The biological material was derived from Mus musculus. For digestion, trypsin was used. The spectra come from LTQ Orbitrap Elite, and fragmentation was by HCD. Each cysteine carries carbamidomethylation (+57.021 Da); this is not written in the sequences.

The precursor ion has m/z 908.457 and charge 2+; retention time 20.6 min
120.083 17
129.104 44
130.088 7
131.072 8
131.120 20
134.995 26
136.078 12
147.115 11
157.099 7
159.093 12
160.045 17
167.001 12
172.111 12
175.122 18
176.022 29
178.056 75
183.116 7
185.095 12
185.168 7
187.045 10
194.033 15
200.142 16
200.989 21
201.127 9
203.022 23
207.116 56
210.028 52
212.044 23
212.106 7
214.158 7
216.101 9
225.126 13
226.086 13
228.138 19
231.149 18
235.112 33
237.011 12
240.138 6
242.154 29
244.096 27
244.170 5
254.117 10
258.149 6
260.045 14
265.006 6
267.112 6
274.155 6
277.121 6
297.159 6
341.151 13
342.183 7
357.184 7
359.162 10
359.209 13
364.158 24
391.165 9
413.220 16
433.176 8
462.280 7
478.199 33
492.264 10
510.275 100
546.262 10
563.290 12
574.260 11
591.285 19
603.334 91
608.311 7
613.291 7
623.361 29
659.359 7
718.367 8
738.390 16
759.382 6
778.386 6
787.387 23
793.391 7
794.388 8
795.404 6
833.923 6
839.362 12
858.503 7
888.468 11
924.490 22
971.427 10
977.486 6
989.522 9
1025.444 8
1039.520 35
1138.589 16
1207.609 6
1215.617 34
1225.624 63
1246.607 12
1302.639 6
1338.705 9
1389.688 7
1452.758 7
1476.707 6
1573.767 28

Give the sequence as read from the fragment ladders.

Taking the precursor at m/z 908.457 with its charge of 2+, we get a neutral mass of 1814.899 Da.

The y series goes from the C-terminus, and its starting value is water plus a proton (19.018):
y1 147.115: +128.097 = K
y3 413.220: +266.105 = a mass that would fit E + H
y4 510.275: +97.055 = P
y5 623.361: +113.086 = L/I
y6 738.390: +115.029 = D
y8 924.490: +186.100 = a mass that would fit S + V
y9 1039.520: +115.030 = D
y10 1138.589: +99.069 = V
y11 1225.624: +87.035 = S
y12 1338.705: +113.081 = L/I
y13 1452.758: +114.053 = N
From the end of the y ladder to the whole peptide (MH+): 363.15 = a gap of unknown composition

b ions: N-terminus first, starting mass one proton (1.007):
b2 235.112: +234.105 = a mass that would fit A + Y, or F + S, or H + P
b3 364.158: +129.046 = E
b4 478.199: +114.041 = N
b5 591.285: +113.086 = L/I

The steps fix [234.105 Da]ENLSVD[186.100 Da]DLP[266.105 Da]K, where a mass stands for residues that they leave open. I and L are not distinguished.

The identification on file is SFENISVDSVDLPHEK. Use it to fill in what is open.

234.105 = SF (calculated 234.100)
186.100 = SV (calculated 186.100)
266.105 = HE (calculated 266.102)
Total: 1814.869 Da calculated, 1814.899 Da from the precursor.

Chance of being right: 90%
Ion assignments: {"147.115": "y(1)", "413.220": "y(3)", "510.275": "y(4)", "623.361": "y(5)", "738.390": "y(6)", "924.490": "y(8)", "1039.520": "y(9)", "1138.589": "y(10)", "1225.624": "y(11)", "1338.705": "y(12)", "1452.758": "y(13)", "235.112": "b(2)", "364.158": "b(3)", "478.199": "b(4)", "591.285": "b(5)", "129.104": "y(1)-H2O", "130.088": "y(1)-NH3", "258.149": "y(2)-H2O", "492.264": "y(4)-H2O", "1207.609": "y(11)-H2O", "718.367": "y(13)-NH3^2", "574.260": "b(5)-NH3", "759.382": "b(7)-H2O", "207.116": "a(2)", "563.290": "a(5)", "357.184": "ENI internal", "391.165": "FEN internal", "120.083": "imm. F"}